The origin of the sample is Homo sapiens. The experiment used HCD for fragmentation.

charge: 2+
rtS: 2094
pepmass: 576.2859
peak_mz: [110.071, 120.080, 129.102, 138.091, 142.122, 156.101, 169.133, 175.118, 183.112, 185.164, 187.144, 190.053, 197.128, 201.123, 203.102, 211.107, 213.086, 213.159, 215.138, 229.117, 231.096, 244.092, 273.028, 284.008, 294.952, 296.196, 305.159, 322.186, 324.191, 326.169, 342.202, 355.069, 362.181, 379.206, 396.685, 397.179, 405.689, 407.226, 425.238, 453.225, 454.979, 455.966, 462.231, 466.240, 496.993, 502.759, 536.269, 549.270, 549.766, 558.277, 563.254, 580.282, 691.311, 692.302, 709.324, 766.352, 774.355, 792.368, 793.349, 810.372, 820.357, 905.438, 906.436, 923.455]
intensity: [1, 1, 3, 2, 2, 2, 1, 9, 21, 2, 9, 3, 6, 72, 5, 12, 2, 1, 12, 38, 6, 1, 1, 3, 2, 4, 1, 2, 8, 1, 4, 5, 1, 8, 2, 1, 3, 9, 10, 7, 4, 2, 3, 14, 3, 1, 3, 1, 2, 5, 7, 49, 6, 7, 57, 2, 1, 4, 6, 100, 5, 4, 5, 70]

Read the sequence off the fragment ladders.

Taking the precursor at m/z 576.2859 with its charge of 2+, we get a neutral mass of 1150.557 Da.

y ions, from the C-terminus, starting at water plus a proton (19.018):
y1 175.118: +156.100 = R
y2 322.186: +147.068 = F
y3 379.206: +57.020 = G
y4 466.240: +87.034 = S
y5 580.282: +114.042 = N
y6 709.324: +129.042 = perhaps E
y7 810.372: +101.048 = T
y8 923.455: +113.083 = L/I
From the last y ion up to MH+: 228.11 = a gap that could be D + L/I, or E + V, or M + P

The b-ion series, read from the N-terminus, with a start of 1.007 (one proton):
b2 229.117: +228.110 = a gap that could be D + L/I, or E + V, or M + P
b3 342.202: +113.085 = L/I

Combined: <gap 228.110>LT<gap 129.042>NSGFR. These steps give only the mass of each gap. L = Leu or Ile.

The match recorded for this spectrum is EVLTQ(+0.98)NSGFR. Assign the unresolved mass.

- EV: calculated 228.111, observed 228.110
- Q(+0.98): calculated 129.043, observed 129.042
Peptide mass: 1150.562 Da (calculated).

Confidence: 99%
Explained peaks:
- imm(F), 120.08
- y1, 175.12
- internal VL-CO, 185.16
- internal LT-CO, 187.14
- internal LT-H2O, 197.13
- a2, 201.12
- internal TQ(+0.98)-CO, 203.10
- b2-H2O, 211.11
- internal TQ(+0.98)-H2O, 213.09
- internal VL, 213.16
- internal LT, 215.14
- b2, 229.12
- internal TQ(+0.98), 231.10
- internal Q(+0.98)N, 244.09
- y2-NH3, 305.16
- y2, 322.19
- b3-H2O, 324.19
- b3, 342.20
- y3-NH3, 362.18
- y3, 379.21
- y7-H2O²⁺, 396.69
- y7-NH3²⁺, 397.18
- y7²⁺, 405.69
- b4-H2O, 425.24
- y8-H2O²⁺, 453.23
- y8²⁺, 462.23
- y4, 466.24
- y9-H2O²⁺, 502.76
- y5-NH3, 563.25
- y5, 580.28
- y6-H2O, 691.31
- y6-NH3, 692.30
- y6, 709.32
- y7-H2O, 792.37
- y7-NH3, 793.35
- y7, 810.37
- y8-H2O, 905.44
- y8-NH3, 906.44
- y8, 923.46